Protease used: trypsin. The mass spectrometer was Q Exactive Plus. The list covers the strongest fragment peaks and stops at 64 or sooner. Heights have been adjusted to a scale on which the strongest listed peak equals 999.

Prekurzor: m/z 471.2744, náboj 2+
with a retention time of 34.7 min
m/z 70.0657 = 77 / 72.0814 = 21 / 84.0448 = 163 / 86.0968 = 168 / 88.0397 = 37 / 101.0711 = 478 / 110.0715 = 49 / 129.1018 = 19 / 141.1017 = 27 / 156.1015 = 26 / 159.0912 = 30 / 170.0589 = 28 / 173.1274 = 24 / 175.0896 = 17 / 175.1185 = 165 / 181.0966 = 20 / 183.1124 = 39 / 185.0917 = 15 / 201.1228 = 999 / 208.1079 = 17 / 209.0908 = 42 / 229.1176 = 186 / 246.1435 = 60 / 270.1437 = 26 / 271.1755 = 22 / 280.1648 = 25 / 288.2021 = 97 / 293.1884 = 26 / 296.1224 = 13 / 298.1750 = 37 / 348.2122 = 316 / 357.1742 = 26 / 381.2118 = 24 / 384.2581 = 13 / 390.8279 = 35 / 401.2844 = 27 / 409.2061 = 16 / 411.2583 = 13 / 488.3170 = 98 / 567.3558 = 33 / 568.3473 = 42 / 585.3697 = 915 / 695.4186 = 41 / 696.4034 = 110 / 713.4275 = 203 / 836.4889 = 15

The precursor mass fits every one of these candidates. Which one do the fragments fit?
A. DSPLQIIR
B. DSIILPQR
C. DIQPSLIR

C fits best. b and y ions with a match: 3 for A, 1 for B and 9 for C.

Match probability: 0.99
Identified fragments: 175.1185 = y1+, 288.2021 = y2+, 401.2844 = y3+, 488.3170 = y4+, 585.3697 = y5+, 293.1884 = y5++, 713.4275 = y6+, 229.1176 = b2+, 357.1742 = b3+, 271.1755 = y2-NH3+, 384.2581 = y3-NH3+, 567.3558 = y5-H2O+, 568.3473 = y5-NH3+, 695.4186 = y6-H2O+, 696.4034 = y6-NH3+, 348.2122 = y6-H2O++, 88.0397 = a1+, 201.1228 = a2+, 185.0917 = int. PS, 280.1648 = int. PSL-H2O, 298.1750 = int. PSL, 411.2583 = int. PSLI, 70.0657 = imm. P, 84.0448 = imm. Q-NH3, 86.0968 = imm. L/I, 101.0711 = imm. Q